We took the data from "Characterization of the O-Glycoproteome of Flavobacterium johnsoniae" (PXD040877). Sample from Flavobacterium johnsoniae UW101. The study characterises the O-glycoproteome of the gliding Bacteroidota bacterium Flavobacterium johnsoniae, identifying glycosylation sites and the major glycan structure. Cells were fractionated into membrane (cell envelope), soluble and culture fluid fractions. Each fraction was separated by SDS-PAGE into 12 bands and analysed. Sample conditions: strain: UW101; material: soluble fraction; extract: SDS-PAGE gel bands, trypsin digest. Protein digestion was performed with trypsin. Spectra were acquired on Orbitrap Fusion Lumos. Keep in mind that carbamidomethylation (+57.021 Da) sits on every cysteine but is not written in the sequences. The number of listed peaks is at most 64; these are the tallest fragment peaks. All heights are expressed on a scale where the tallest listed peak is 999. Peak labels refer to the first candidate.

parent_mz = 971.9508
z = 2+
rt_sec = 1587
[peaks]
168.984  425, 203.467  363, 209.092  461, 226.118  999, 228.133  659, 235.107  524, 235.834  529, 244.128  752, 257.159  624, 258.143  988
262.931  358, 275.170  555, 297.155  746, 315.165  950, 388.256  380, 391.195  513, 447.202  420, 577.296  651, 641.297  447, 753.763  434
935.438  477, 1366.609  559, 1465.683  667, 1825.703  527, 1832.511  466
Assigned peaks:
  275.170 y2
  388.256 y3
  935.438 y8
  1366.609 y12
  1465.683 y13
  244.128 b2
  315.165 b3
  577.296 b5
  257.159 y2-H2O
  258.143 y2-NH3
  226.118 b2-H2O
  297.155 b3-H2O
  235.107 AY internal
Putative peptide: DKAYVDSQTSEEMAIQK
Probability: 0.90
Not ruled out: -
Elemental formula: C81H131N21O32S | Theoretical neutral mass: 1941.8990 Da | Intensity explained: 61% | Cleavages seen: 7 of 16 | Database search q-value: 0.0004 | Source protein: Glutamine--tRNA ligase (Fjoh_1012, A5FL79) | Protein positions: 117-133 | Neutral mass: 1941.887 Da | Order not shown by the fragments: D1-K2, D6-T9, S10-A14, Q16-K17